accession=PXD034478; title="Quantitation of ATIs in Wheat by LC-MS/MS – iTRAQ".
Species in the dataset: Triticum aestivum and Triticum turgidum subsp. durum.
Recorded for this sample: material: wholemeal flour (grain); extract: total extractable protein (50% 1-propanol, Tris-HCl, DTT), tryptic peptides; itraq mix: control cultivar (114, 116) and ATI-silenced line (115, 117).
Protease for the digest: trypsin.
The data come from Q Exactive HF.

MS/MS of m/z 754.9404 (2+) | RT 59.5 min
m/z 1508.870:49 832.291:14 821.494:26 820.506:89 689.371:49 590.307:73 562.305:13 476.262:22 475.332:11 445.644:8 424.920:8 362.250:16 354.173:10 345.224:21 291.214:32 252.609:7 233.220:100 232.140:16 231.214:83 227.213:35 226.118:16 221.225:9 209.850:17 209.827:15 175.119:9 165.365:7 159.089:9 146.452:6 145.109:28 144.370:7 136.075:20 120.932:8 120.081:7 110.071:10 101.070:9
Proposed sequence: (itraq4)-SLMNVPFTLAK(itraq4) 0.99
Calculated mass: 1507.8676 Da | Intensity explained: 48% | Precursor neutral mass: 1507.866 Da
Explained peaks: y1 = 291.21 | y2 = 362.25 | y3 = 475.33 | y6 = 820.51 | b1 = 232.14 | b2 = 345.22 | b3 = 476.26 | b4 = 590.31 | b5 = 689.37 | p = 1508.87 | imm. F = 120.08 | cleaved tag = 145.11